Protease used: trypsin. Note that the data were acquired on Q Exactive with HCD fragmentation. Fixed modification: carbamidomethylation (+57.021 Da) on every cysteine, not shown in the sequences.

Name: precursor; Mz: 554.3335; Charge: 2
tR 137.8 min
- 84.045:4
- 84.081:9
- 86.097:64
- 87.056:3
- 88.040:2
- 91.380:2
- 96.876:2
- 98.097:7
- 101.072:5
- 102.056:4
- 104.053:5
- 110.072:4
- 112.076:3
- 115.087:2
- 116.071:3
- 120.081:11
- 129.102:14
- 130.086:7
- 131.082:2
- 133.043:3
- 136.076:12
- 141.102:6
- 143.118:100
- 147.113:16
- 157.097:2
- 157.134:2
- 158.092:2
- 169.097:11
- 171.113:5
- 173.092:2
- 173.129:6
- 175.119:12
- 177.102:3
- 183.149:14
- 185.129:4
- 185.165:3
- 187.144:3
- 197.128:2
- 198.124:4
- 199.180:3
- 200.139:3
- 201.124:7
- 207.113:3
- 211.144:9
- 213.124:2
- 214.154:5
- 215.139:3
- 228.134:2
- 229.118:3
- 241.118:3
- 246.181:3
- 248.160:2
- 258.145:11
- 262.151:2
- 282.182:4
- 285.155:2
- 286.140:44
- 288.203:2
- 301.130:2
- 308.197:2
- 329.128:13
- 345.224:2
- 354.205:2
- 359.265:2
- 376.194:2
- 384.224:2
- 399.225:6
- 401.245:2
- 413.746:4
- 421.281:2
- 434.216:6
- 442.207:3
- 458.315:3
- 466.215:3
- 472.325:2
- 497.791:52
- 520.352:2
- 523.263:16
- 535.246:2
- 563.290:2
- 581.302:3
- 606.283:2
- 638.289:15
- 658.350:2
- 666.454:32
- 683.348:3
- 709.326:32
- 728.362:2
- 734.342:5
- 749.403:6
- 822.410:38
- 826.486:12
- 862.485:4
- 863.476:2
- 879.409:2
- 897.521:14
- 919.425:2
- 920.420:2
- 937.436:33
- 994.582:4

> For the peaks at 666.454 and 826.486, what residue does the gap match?
The residue matching the gap of 160.032 is cysteine (C) with carbamidomethylation, residue mass 160.031.

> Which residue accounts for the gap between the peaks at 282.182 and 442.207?
The step is 160.025; cysteine (C) with carbamidomethylation has residue mass 160.031 and matches it.

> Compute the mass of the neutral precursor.
Multiplying (m/z − 1.00728) by 2 gives a neutral mass of 1106.652 Da.

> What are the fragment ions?
y1: 147.113
y2: 246.181
y3: 359.265
y6: 666.454
y7: 826.486
y7 2+: 413.746
y8: 897.521
y9: 994.582
y9 2+: 497.791
b2: 211.144
b3: 282.182
b4: 442.207
b7: 749.403
b8: 862.485
y1-H2O: 129.102
y1-NH3: 130.086
a2: 183.149
internal PPL: 308.197
internal PAC: 329.128
internal PPLL: 421.281
internal PPLLV: 520.352
K-NH3 immonium: 84.081
L/I immonium: 86.097
C(cam) immonium: 133.043

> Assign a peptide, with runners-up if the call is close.
LPACPPLLVK
Reliability: near certain

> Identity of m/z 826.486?
For m/z 826.486, the assignment is y7: the last 7 residues (CPPLLVK), charge 1+.

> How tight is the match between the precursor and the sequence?
Computed m/z 554.3334, giving +0.2 ppm error.

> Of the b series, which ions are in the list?
b2, b3, b4, b7 and b8.